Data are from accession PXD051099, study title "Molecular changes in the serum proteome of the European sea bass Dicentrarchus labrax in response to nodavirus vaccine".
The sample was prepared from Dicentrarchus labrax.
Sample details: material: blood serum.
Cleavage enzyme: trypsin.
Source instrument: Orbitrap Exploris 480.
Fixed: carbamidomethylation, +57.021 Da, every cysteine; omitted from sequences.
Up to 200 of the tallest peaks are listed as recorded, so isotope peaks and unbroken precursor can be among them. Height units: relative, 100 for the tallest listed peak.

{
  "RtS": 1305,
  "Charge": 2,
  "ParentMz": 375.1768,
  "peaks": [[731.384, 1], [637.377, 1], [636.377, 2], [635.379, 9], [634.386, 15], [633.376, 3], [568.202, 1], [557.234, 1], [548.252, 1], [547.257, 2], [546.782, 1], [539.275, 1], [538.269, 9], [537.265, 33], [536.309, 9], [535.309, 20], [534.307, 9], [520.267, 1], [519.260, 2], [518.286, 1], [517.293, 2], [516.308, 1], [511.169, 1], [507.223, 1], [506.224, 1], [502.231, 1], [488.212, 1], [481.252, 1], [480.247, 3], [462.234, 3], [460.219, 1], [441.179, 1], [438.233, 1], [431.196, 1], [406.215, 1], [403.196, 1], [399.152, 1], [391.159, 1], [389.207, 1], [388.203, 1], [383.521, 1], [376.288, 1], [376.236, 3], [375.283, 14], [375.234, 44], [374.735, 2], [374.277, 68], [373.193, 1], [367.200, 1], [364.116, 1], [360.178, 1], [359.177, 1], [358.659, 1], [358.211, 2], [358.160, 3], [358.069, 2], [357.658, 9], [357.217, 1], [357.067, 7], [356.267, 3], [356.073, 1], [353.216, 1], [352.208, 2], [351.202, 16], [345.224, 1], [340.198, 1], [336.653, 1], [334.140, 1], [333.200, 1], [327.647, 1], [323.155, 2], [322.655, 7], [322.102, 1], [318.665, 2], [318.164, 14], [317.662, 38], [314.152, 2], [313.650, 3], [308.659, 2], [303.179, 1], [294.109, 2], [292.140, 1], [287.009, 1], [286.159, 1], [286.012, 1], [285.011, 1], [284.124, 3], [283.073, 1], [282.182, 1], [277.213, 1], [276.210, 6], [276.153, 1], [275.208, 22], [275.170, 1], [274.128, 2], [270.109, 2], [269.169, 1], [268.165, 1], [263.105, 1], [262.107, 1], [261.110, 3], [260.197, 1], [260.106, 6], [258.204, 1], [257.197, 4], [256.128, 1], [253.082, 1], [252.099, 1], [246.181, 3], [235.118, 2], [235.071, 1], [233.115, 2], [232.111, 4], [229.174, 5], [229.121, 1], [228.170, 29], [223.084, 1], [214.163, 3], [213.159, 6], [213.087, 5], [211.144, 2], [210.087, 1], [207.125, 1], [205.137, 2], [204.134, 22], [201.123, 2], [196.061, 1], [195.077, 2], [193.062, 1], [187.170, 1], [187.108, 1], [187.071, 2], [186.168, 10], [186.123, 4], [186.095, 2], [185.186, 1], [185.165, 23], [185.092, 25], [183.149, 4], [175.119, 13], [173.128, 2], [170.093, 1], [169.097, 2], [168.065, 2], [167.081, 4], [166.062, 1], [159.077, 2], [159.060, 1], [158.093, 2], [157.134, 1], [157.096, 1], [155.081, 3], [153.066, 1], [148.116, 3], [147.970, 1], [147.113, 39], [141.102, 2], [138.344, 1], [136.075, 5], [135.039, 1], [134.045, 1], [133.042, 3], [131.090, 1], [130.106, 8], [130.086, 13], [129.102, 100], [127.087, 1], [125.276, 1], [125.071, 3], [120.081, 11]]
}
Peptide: DPGEFGK
Conf.: high
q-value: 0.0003
Protein match: Beta-2-microglobulin (b2m, G9BBW4)
Residues: 32-38
Taxon: Dicentrarchus labrax
Order not fixed by the main ion series: none
Fragment assignments: 129.102 y1-H2O; 147.113 y1; 317.662 y6(2+); 537.265 y5; 185.092 a2; 204.134 y2; 351.202 y3; 318.164 y6(2+) isotope; 130.086 y1-NH3; 120.081 imm(F); 538.269 y5 isotope; 130.106 y1-H2O isotope; 213.087 b2; 232.111 y4-NH3(2+); 186.123 y2-H2O; 462.234 y4-H2O; 480.247 y4; 148.116 y1 isotope; 284.124 int(PGE); 318.665 y6(2+) 2nd isotope; 186.095 a2 isotope; 352.208 y3 isotope; 195.077 b2-H2O; 270.109 b3; 519.260 y5-H2O; 308.659 y6-H2O(2+); 205.137 y2 isotope; 187.108 y2-NH3; 131.090 y1-NH3 isotope; 488.212 int(PGEFG); 334.140 int(GEF); 539.275 y5 2nd isotope; 252.099 b3-H2O; 481.252 y4 isotope; 391.159 int(GEFG); 520.267 y5-H2O isotope; 399.152 b4